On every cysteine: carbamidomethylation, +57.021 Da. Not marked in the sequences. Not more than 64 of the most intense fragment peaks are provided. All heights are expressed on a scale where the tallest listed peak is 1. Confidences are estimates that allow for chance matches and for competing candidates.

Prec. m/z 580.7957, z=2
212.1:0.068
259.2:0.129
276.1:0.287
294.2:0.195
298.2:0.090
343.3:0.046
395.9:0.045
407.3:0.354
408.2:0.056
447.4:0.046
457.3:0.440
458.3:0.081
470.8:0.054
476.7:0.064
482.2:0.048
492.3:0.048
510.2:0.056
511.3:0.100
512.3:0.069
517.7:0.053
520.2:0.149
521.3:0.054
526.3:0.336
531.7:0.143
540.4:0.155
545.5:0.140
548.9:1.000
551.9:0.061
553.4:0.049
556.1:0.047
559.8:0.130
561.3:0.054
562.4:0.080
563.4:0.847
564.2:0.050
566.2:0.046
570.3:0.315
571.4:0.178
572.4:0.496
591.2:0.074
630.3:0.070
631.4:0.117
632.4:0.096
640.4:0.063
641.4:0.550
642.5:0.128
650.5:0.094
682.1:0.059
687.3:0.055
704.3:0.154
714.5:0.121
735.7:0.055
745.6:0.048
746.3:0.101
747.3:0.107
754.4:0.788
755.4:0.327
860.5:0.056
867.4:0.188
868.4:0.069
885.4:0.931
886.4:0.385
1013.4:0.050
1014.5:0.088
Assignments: 294.2: y2 +FK | 457.3: y3 +Y | 570.3: y4 +L | 641.4: y5 +A | 754.4: y6 +L | 885.4: y7 +M | 1013.4: y8 +Q | 276.1: b2 +M[Oxidation]Q | 407.3: b3 +M | 520.2: b4 +L | 591.2: b5 +A | 704.3: b6 +L | 867.4: b7 +Y | 1014.5: b8 +F | 553.4: y4-NH3 | 259.2: b2-NH3 | 687.3: b6-NH3 | 492.3: a4 | 408.2: b3 isotope | 458.3: y3 isotope | 521.3: b4 isotope | 642.5: y5 isotope | 755.4: y6 isotope | 886.4: y7 isotope
Suggested sequence: M[Oxidation]QMLALYFK
Match confidence: confident
PTMs: oxidation on M1 | Calculated monoisotopic mass: 1159.5770 Da | Error: -0.1 ppm | Bonds covered: 8 of 8 | Protein: Uncharacterized protein (A0A8W8KNR0) | Organism: Magallana gigas | Neutral mass: 1159.577 Da | Order not shown by the fragments: none

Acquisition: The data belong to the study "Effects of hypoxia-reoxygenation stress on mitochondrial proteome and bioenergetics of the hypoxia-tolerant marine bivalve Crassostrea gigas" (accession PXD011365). Sample: Magallana gigas. Proteins were proteolysed with trypsin. The fragment scans are low resolution (about ±0.5 m/z).